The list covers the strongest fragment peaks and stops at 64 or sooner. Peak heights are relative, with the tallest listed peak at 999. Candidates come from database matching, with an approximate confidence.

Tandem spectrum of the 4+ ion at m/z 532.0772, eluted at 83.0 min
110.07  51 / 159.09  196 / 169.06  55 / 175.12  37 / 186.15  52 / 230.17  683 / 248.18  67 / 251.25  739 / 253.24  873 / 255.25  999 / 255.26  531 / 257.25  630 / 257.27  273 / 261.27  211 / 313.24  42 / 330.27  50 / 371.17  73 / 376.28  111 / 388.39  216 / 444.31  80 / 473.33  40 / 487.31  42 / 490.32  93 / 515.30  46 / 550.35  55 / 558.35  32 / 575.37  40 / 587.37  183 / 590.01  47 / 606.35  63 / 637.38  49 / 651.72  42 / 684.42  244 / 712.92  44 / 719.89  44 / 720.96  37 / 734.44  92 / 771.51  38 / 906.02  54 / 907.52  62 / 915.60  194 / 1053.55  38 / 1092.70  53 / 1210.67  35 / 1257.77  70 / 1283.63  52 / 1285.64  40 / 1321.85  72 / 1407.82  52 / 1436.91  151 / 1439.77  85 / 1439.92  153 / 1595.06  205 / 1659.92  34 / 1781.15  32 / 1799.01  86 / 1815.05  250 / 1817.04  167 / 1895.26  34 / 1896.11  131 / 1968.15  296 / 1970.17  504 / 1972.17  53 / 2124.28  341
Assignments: 376.28 is y1 | 490.32 is y2 | 587.37 is y3 | 684.42 is y4 | 1210.67 is y8 | 444.31 is b2 | 558.35 is b3 | 915.60 is b4 | 550.35 is b6²⁺ | 712.92 is b8-NH3²⁺ | 159.09 is W immonium | 230.17 is intact tag
Putative peptide: [TMT6plex]-TLNK[TMT6plex]PSWRPPNK[TMT6plex]
Chance of being right: 90%
Modifications: a TMT 6/10/11-plex tag on the N-terminus, a TMT 6/10/11-plex tag on K4 and a TMT 6/10/11-plex tag on K12; Elemental formula: C89[13C]12H164N23[15N]3O23; Theoretical neutral mass: 2124.2776 Da; Intensity explained: 19%; Cleavages seen: 8 of 11; From protein: Translocator protein (A0A3Q2DY60); Protein positions: 34-45; Species: Cyprinodon variegatus; Measured neutral mass: 2124.280 Da; Residues the ladder does not order: T1-L2, P5-S6, W7-R8

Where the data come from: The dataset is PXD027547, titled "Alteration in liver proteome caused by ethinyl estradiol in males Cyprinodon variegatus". The sample was sourced from Cyprinodon variegatus. Sample details: run type: fraction series; material: liver; sex: male; TMT mix: 5 ethinyl estradiol 100 ng/L pools and 5 solvent control (DMSO) pools; time: 7 days exposure. Digestion was done with trypsin. Mass spectrometer used: LTQ Orbitrap Elite.